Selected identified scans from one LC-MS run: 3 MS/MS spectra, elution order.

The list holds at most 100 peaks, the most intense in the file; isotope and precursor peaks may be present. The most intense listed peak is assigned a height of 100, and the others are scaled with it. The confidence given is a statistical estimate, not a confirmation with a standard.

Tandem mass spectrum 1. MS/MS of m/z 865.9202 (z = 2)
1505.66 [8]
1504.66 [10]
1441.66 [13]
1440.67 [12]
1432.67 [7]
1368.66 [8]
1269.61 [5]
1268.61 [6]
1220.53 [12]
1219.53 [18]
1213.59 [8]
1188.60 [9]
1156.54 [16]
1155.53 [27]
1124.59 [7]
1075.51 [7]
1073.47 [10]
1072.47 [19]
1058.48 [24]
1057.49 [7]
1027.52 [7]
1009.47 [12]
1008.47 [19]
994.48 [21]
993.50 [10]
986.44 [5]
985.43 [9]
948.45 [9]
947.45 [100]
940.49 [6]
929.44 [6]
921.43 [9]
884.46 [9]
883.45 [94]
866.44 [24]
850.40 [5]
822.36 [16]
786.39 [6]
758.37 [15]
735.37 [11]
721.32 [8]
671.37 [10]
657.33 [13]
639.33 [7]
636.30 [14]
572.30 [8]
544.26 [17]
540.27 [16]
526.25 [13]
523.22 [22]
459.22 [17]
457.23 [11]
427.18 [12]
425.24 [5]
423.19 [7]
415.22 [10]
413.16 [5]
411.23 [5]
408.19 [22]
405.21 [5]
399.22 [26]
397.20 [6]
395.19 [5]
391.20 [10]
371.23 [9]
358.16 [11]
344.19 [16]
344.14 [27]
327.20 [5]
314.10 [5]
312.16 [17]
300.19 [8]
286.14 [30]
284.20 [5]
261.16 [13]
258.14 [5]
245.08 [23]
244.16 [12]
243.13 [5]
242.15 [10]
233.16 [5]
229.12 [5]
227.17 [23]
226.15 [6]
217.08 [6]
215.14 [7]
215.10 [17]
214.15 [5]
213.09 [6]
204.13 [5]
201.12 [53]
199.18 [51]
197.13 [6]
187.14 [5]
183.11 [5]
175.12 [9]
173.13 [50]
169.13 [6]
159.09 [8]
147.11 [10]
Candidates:
* IIGDIFSYTSQN[Deamidated]M[Oxidation]PK: 0.85
* IIGDIFSYTSQ[Deamidated]NM[Oxidation]PK: 0.10
Cleavages seen: 11 of 14
Observed mass: 1729.826 Da
Order not fixed by the main ion series: S10-N12
Fragment annotation (first sequence): y1 = 147.11, a2 = 199.18, y2-H2O = 226.15, b2 = 227.17, y2 = 244.16, b3 = 284.20, y3-CH4SO = 327.20, a4 = 371.23, y3 = 391.20, b4 = 399.22, y6 = 721.32, y7-CH4SO = 758.37, y7 = 822.36, y8-CH4SO = 921.43, y8 = 985.43, y8 isotope = 986.44, y9-CH4SO = 1008.47, y9-CH4SO isotope = 1009.47, y9 = 1072.47, y9 isotope = 1073.47, y10-CH4SO = 1155.53, y10-CH4SO isotope = 1156.54, y10 = 1219.53, y10 isotope = 1220.53, y11-CH4SO = 1268.61, y11-CH4SO isotope = 1269.61, y13-CH4SO = 1440.67, y13-CH4SO isotope = 1441.66, y13 = 1504.66, y13 isotope = 1505.66

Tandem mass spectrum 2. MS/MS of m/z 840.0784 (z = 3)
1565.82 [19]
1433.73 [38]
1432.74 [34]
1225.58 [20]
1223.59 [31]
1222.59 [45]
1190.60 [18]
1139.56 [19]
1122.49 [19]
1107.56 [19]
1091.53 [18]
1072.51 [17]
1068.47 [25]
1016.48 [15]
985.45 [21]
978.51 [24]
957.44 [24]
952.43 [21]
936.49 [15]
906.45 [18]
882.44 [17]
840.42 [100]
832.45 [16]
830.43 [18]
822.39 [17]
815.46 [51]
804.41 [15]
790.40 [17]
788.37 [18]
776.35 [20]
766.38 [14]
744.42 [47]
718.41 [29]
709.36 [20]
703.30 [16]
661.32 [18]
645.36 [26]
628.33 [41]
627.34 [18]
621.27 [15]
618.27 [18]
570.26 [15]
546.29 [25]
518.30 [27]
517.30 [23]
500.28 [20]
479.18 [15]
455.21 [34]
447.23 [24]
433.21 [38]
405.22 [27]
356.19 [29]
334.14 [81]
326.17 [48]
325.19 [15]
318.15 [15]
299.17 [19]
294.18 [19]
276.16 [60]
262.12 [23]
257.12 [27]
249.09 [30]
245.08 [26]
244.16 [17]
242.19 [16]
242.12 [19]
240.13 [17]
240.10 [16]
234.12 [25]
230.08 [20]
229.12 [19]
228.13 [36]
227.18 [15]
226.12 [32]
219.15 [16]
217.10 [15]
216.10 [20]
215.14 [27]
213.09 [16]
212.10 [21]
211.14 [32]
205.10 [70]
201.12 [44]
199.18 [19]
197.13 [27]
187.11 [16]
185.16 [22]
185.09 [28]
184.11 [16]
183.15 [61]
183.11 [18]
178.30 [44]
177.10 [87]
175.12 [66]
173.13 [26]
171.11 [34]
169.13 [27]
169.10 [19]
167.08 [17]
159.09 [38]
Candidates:
* GFEVLYM[Oxidation]TEPIDEYAVQQLKE: 0.99
Cleavages seen: 15 of 20
Observed mass: 2517.213 Da
Cleavage: one end was not made by the enzyme
Order not fixed by the main ion series: G1-F2, M7-T8, P10-I11, Q18-L19, K20-E21
Fragment annotation: a2 = 177.10, b2 = 205.10, y2 = 276.16, internal-AVQ = 299.17, internal-PID = 326.17, b3 = 334.14, internal-VQQ = 356.19, b4 = 433.21, internal-EPID = 455.21, internal-DEYA = 479.18, y4-NH3 = 500.28, y4 = 517.30, a5 = 518.30, b5 = 546.29, y5-H2O = 627.34, y5-NH3 = 628.33, y5 = 645.36, b6 = 709.36, y6 = 744.42, y7 = 815.46, b8 = 957.44, y8 = 978.51, b9-H2O = 1068.47, y9 = 1107.56, y10 = 1222.59, y10 isotope = 1223.59, y12 = 1432.74

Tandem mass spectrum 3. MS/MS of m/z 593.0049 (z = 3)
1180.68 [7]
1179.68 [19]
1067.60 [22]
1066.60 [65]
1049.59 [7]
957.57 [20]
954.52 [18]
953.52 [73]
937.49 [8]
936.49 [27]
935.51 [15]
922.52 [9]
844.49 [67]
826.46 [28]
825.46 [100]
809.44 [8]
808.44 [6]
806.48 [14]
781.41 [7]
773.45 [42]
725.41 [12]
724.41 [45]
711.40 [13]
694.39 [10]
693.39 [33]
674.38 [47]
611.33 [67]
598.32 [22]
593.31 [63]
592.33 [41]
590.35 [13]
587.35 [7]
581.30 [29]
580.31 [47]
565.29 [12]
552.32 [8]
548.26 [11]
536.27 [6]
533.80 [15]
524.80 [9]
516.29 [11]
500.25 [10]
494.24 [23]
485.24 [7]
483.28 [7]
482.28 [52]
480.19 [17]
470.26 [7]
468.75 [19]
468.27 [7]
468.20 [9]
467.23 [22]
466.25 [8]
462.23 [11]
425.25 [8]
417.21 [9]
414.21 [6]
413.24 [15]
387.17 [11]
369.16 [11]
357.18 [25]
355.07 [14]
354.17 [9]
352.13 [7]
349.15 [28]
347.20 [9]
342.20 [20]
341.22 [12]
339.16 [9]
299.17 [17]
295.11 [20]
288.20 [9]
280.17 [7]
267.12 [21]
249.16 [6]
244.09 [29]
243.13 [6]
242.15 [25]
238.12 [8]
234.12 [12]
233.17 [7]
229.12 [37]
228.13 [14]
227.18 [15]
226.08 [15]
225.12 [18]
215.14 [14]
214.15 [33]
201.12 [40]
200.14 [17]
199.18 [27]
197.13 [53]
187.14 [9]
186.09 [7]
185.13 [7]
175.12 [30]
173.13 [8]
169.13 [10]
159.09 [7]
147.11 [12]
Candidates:
* QIENIILQTLEGHLR: 0.99
Cleavages seen: 11 of 14
Observed mass: 1775.993 Da
Cleavage: one end was not made by the enzyme
Order not fixed by the main ion series: Q1-I2, E3-N4, G12-H13
Fragment annotation: y1 = 175.12, internal-TL-CO = 187.14, internal-TL-H2O = 197.13, internal-II-CO = 199.18, internal-NI-CO = 200.14, a2 = 214.15, internal-TL = 215.14, b2-NH3 = 225.12, internal-EN-H2O = 226.08, internal-II = 227.18, internal-NI = 228.13, b2 = 242.15, internal-IE = 243.13, internal-EN = 244.09, y2 = 288.20, internal-NII = 341.22, b3-NH3 = 354.17, internal-IEN = 357.18, b4-H2O = 467.23, y8-NH3++ = 468.75, internal-IENI = 470.26, y4 = 482.28, y4 isotope = 483.28, b4 = 485.24, y9-H2O++ = 524.80, y9++ = 533.80, b5-H2O = 580.31, b5-NH3 = 581.30, y10++ = 590.35, b5 = 598.32, y5 = 611.33, b6-H2O = 693.39, b6 = 711.40, y6 = 724.41, y6 isotope = 725.41, b7-H2O = 806.48, y7-NH3 = 808.44, y7 = 825.46, y7 isotope = 826.46, y8-NH3 = 936.49, y8-NH3 isotope = 937.49, y8 = 953.52, y8 isotope = 954.52, y9 = 1066.60, y9 isotope = 1067.60, y10 = 1179.68, y10 isotope = 1180.68

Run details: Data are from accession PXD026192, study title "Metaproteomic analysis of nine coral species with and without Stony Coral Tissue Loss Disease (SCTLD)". Metaproteomic survey of the coral holobiont in nine reef-building coral species sampled as apparently healthy colonies or colonies with Stony Coral Tissue Loss Disease (SCTLD), to find molecular traits of disease progression shared across species. The runs here cover six species. The sample: organism: Meandrina meandrites; material: coral nubbin (tissue with skeleton). The protease here was trypsin. Note that the instrument was Orbitrap Fusion Lumos.